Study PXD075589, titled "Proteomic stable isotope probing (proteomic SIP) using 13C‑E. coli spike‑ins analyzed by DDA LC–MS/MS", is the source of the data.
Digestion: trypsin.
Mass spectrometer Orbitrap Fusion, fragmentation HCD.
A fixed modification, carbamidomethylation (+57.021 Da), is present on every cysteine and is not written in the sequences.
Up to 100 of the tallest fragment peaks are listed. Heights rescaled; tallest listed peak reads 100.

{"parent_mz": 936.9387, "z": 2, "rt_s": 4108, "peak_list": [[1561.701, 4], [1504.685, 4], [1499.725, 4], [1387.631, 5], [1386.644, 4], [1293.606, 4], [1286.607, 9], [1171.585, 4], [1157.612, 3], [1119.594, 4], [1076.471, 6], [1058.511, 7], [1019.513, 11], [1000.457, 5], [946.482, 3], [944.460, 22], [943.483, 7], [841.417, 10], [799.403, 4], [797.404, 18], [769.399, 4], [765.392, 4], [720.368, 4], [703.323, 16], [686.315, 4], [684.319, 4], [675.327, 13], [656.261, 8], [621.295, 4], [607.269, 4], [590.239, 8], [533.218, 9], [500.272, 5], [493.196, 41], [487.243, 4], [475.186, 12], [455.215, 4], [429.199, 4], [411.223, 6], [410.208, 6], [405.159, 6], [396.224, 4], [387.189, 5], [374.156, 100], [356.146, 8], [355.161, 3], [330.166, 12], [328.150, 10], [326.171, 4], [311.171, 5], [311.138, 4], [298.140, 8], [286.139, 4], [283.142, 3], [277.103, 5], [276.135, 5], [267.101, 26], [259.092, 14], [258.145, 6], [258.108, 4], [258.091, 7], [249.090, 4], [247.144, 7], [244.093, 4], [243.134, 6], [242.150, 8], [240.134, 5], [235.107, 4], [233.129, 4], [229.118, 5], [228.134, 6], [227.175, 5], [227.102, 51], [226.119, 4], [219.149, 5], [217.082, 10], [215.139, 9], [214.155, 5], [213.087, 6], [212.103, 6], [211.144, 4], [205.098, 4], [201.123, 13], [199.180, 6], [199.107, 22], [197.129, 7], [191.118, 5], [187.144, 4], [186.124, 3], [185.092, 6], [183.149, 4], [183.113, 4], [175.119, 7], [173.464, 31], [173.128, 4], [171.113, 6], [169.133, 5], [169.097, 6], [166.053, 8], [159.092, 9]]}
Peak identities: 277.103 = y2, 374.156 = y3, 487.243 = y4, 1076.471 = y9, 215.139 = b2, 500.272 = b5, 797.404 = b8, 1386.644 = b13, 1499.725 = b14, 259.092 = y2-H2O, 356.146 = y3-H2O, 197.129 = b2-H2O, 187.144 = a2, 286.139 = internal GLD, 298.140 = internal PAE, 326.171 = internal LDP, 387.189 = internal TGLD, 396.224 = internal QGLP, 405.159 = internal PCF, 533.218 = internal PCFQ, 590.239 = internal PCFQG, 703.323 = internal PCFQGL
Rank 1: ITGLDPAEPCFQGLPEE (90%)
Modified residues: only the fixed ones
Explained intensity: 30%
Cleavages seen: 6 of 16
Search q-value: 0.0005
Cleavage: one end was not made by the enzyme
Order taken from the database: I1-T2, G3-D5, P6-E8, P9-G13